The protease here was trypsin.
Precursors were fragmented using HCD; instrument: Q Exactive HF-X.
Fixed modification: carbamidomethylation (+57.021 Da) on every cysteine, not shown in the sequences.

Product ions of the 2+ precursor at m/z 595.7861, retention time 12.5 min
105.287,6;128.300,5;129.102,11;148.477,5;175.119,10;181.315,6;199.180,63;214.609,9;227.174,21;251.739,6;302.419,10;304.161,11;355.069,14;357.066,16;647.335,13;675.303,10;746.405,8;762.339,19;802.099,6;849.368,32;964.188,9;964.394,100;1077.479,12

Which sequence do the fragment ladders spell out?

Precursor m/z 595.7861, charge 2+, neutral mass 1189.558 Da.

With water plus a proton (19.018) as the starting point, the y ladder from the C-terminus reads:
y1 175.119: +156.101 = R
y2 304.161: +129.042 = E
y(n) 675.303: +371.142 = a gap, left open
y(n) 762.339: +87.036 = S
y(n) 849.368: +87.029 = S
y(n) 964.394: +115.026 = D
y(n) 1077.479: +113.085 = L/I
Step from the final y ion to the whole peptide (MH+): 113.09 = L/I

The steps fix LLDSS[gap 371.142]ER, where a mass stands for residues that they leave open. Mass does not tell L from I, so L stands for either.

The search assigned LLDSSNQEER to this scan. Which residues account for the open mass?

371.142 Da is NQE, whose residues add up to 371.144.
Peptide mass: 1189.557 Da (calculated).

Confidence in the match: 99%
Explained peaks: 964.394 (y8), 199.180 (a2), 849.368 (y7), 227.174 (b2), 762.339 (y6), 1077.479 (y9), 304.161 (y2), 175.119 (y1), 675.303 (y5)